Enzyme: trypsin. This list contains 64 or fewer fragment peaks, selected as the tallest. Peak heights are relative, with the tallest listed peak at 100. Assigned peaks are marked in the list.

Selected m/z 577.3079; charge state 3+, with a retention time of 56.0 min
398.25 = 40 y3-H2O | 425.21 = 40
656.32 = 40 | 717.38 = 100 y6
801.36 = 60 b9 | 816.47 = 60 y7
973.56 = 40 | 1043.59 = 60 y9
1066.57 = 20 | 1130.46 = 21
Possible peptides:
1) SSAAGDVVNLVSVDIQR, probability 90%
Modifications: none | Monoisotopic mass: 1728.9006 Da | Precursor error: +0.7 ppm | Intensity explained: 66% | Bond coverage: 4 of 16 | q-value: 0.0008 | Measured neutral mass: 1728.902 Da | Order taken from the database: S1-V8, S12-R17